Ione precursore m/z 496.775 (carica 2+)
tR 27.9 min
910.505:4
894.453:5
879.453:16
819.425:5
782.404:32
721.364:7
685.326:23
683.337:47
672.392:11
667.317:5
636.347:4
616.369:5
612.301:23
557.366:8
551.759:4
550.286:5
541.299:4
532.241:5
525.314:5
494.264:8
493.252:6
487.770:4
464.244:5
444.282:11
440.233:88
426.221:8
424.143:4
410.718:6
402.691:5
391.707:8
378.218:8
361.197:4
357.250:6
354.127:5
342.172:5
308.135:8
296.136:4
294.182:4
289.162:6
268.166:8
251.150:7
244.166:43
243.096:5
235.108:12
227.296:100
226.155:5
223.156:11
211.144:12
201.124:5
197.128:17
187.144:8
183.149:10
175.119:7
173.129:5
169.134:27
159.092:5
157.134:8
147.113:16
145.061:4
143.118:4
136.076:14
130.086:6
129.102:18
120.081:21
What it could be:
* LPVAWHNR [secure, 99%]
Matched intensity: 35% | Bonds covered: 7 of 7 | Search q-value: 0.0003 | Protein: Lactadherin (MFGE8, Q08431) | Protein positions: 370-377 | Species: Homo sapiens | Cleavage: one end was not made by the enzyme
Fragment annotation: immonium W 159.092, y1 175.119, a2 183.149, b2 211.144, internal-PVA 268.166, y2 289.162, y5²⁺ 342.172, y6²⁺ 391.707, y3 426.221, y7²⁺ 440.233, parent-H2O²⁺ 487.770, y4 612.301, y5 683.337, y6 782.404, y7 879.453

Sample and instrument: organism=Homo sapiens. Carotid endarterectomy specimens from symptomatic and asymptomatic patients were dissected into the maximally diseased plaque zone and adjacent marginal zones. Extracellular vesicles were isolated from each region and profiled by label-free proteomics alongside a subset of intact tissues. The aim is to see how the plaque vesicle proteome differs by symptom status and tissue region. Digestion protease: trypsin. For these measurements the instrument was Orbitrap Exploris 480 and fragmentation was done by HCD.